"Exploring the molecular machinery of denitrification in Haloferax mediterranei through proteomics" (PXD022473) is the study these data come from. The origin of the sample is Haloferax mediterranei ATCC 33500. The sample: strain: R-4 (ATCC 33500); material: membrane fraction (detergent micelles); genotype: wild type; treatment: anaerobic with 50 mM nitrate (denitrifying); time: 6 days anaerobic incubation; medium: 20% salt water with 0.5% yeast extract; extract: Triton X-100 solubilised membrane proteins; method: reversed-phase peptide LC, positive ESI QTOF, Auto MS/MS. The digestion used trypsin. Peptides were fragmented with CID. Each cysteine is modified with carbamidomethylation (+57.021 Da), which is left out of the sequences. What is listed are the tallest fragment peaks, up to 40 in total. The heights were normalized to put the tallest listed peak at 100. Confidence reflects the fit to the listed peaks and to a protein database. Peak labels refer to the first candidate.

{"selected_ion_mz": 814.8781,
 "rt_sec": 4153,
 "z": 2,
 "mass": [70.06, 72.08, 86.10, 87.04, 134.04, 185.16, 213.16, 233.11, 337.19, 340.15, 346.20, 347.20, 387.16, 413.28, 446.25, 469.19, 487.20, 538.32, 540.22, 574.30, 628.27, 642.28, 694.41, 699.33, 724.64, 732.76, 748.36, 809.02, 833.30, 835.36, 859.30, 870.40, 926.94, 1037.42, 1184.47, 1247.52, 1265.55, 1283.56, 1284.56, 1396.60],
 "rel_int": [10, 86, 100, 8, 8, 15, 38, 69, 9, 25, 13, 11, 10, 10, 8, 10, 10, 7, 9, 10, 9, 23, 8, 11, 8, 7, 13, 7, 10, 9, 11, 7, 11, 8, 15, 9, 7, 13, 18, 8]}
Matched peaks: 134.04: y(1); 233.11: y(2); 346.20: y(3); 574.30: y(5); 487.20: b(4); 1184.47: b(11); 1283.56: b(12); 340.15: b(3)-H2O; 469.19: b(4)-H2O; 540.22: b(5)-H2O; 1037.42: b(10)-H2O; 1265.55: b(12)-H2O; 185.16: internal-VI-CO; 213.16: internal-VI; 70.06: imm(P); 72.08: imm(V); 86.10: imm(L/I); 1284.56: b(12) iso1
Ranked matches:
#1 EEVEADEGPVEVIVD: very likely
Mass error: -3.0 ppm
Intensity explained: 68%
Protein: DUF5808 domain-containing protein (HFX_1985, I3R618)
Position in protein: 77-91
Precursor neutral mass: 1627.742 Da
Residues whose order the peaks leave open: E1-E4, A5-V10